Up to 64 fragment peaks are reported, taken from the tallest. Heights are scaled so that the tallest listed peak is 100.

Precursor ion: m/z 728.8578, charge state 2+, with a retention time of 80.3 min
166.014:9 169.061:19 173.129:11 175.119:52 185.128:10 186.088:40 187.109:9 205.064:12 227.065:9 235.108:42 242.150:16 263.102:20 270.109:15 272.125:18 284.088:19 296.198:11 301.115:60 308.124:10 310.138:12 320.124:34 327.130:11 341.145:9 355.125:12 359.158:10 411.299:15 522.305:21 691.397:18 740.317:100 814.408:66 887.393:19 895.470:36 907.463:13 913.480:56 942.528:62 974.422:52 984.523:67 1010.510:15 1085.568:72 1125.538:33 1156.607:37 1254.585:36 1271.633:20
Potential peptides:
1) GQDATAVYEALYR [0.99]
Calculated monoisotopic mass: 1455.6994 Da
Precursor error: +1.1 ppm
Bonds covered: 8 of 12
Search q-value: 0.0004
Precursor neutral mass: 1455.701 Da
Assigned peaks: 175.12 [y_1], 522.31 [y_4], 814.41 [y_6], 913.48 [y_7], 984.52 [y_8], 1085.57 [y_9], 1156.61 [y_10], 1271.63 [y_11], 186.09 [b_2], 301.12 [b_3], 895.47 [y_7-H2O], 169.06 [b_2-NH3], 284.09 [b_3-NH3], 355.13 [b_4-NH3], 185.13 [internal AL], 359.16 [internal DATA]

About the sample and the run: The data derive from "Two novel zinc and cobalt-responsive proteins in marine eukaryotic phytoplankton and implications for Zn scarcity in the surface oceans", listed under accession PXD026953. Experimental condition: organism: Thalassiosira pseudonana; strain: CCMP1335; material: whole cells; treatment: cobalt added (no zinc); time: log phase; medium: EDTA-buffered trace metal seawater medium. The protein sample was treated with trypsin for digestion. Spectra were acquired on Q Exactive.